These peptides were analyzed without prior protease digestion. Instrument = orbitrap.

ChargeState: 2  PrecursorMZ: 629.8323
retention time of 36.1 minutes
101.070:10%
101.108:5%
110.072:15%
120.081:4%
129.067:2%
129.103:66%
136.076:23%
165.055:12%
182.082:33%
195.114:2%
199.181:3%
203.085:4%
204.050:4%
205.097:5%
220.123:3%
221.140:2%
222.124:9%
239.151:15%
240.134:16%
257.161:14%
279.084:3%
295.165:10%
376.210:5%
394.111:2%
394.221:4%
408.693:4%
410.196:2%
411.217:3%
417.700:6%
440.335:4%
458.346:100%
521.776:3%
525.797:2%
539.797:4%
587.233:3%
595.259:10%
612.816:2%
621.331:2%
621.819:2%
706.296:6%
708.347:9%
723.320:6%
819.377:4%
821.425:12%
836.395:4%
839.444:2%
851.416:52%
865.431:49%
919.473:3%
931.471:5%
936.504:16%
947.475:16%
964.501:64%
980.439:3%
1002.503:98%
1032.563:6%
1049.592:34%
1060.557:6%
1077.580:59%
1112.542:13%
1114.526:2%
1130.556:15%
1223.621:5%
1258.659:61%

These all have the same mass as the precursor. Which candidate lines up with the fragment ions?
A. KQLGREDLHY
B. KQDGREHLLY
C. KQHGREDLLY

Pick C, KQHGREDLLY.

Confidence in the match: 0.99
Annotated peaks: 1002.503 [y8], 964.501 [b8], 1258.659 [p], 1077.580 [b9], 851.416 [b7], 865.431 [y7], 1049.592 [a9], 182.082 [y1], 136.076 [Y immonium], 240.134 [b2-NH3], 936.504 [a8], 947.475 [b8-NH3], 1130.556 [y9], 239.151 [b2-H2O], 110.072 [H immonium], 257.161 [b2], 1112.542 [y9-H2O], 101.070 [Q immonium], 295.165 [y2], 417.700 [b7-NH3²⁺], 1060.557 [b9-NH3], 376.210 [b3-H2O], 101.108 [a1], 394.221 [b3]